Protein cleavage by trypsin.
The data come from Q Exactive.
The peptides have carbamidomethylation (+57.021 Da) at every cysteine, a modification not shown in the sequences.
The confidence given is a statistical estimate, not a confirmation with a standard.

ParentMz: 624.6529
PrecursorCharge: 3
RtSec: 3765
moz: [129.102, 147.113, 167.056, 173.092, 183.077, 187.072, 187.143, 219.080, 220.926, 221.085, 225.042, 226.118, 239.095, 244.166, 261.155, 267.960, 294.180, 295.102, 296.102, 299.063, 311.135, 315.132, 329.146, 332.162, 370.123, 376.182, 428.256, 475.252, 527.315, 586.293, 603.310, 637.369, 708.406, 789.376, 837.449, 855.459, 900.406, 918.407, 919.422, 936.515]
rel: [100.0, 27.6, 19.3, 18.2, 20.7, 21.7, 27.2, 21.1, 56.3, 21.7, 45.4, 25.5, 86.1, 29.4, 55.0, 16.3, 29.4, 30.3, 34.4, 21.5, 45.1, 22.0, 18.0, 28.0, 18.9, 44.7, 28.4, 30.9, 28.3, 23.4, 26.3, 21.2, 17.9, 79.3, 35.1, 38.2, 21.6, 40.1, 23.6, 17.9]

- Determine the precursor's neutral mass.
  1870.937 Da = 3 × (m/z − 1.00728).

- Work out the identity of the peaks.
  - y_1, 147.113
- y_2, 261.155
- y_3, 376.182
- y_4, 475.252
- y_5, 603.310
- y_7, 789.376
- y_8, 918.407
- b_3, 329.146
- b_8, 855.459
- y_1-H2O, 129.102
- y_8-H2O, 900.406
- b_2-H2O, 183.077
- b_3-H2O, 311.135
- b_6-H2O, 637.369
- b_7-H2O, 708.406
- b_8-H2O, 837.449
- b_9-H2O, 936.515
- a_2, 173.092
- internal EG, 187.072
- internal GEQ, 315.132

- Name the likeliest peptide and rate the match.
  EAQVKVAEVEGEQVDNK (secure, 99%)